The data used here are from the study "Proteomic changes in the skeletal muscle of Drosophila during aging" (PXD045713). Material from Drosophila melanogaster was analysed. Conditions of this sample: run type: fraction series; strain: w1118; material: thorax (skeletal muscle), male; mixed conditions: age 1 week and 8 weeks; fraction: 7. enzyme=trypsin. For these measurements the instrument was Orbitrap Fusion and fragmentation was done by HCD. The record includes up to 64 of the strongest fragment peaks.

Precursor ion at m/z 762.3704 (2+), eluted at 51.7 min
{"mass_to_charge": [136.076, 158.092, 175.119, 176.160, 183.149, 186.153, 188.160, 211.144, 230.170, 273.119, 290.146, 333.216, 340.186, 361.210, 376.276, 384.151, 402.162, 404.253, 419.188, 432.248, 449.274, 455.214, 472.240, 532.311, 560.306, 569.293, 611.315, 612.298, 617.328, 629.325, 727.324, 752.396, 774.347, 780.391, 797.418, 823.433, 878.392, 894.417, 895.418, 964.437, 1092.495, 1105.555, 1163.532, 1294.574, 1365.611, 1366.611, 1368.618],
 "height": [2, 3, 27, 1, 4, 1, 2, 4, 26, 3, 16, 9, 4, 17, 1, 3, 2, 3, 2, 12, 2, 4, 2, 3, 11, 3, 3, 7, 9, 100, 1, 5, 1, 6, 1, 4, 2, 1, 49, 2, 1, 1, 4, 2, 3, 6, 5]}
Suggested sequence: [TMT6plex]-MAQGYDPLEDR
Chance of being right: 99%
Could also be: none in contention
Explained intensity: 91%
Bonds covered: 9 of 10
Species: Drosophila melanogaster
Measured neutral mass: 1522.726 Da
Order not fixed by the main ion series: P7-L8
Ions assigned:
629.325,y(5)+
895.418,b(6)+
175.119,y(1)+
230.170,cleaved tag
361.210,b(1)+
290.146,y(2)+
432.248,b(2)+
560.306,b(3)+
333.216,a(1)+
617.328,b(4)+
612.298,y(5)-NH3+
780.391,b(5)+
752.396,a(5)+
183.149,int(PL-CO)
455.214,int(DPLE)
340.186,int(PLE)
1163.532,y(10)+
211.144,int(PL)
404.253,a(2)+
158.092,y(1)-NH3+
532.311,a(3)+
273.119,y(2)-NH3+
611.315,y(5)-H2O+
964.437,y(8)+
878.392,b(6)-NH3+
419.188,y(3)+
402.162,y(3)-NH3+
136.076,imm. Y
1105.555,b(8)+
727.324,y(6)-NH3+
1092.495,y(9)+